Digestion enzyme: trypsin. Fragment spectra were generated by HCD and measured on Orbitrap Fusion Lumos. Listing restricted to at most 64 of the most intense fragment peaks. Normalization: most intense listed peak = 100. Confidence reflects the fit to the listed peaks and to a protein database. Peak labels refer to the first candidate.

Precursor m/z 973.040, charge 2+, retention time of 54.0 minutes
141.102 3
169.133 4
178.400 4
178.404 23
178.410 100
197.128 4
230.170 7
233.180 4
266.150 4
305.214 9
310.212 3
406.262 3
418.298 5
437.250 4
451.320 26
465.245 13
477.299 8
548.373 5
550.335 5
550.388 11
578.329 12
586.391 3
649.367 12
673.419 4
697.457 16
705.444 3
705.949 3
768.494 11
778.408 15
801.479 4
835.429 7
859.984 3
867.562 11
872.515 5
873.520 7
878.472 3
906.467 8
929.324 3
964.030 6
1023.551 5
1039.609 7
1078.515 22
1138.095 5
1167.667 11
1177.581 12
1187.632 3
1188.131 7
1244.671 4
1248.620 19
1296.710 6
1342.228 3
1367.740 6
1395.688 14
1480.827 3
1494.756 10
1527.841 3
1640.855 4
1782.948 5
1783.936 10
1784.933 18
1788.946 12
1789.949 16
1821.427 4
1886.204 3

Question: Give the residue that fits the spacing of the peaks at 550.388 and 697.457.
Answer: The interval measures 147.069 and matches phenylalanine (F), residue mass 147.068.

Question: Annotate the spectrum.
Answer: 451.320 -> y1, 550.388 -> y2, 697.457 -> y3, 768.494 -> y4, 867.562 -> y5, 1039.609 -> y7, 1167.667 -> y9, 1296.710 -> y10, 1367.740 -> y11, 1480.827 -> y12, 465.245 -> b1, 578.329 -> b2, 649.367 -> b3, 778.408 -> b4, 835.429 -> b5, 906.467 -> b6, 1078.515 -> b8, 1177.581 -> b9, 1248.620 -> b10, 1395.688 -> b11, 1494.756 -> b12, 437.250 -> a1, 550.335 -> a2, 878.472 -> a6, 964.030 -> precursor-H2O^2, 305.214 -> cleaved tag

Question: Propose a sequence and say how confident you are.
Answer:
1. [+304.2071]-C[+57.0215]LAEGAGDVAFVK[+304.2071] - secure

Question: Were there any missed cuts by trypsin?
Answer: Missed cleavages: none.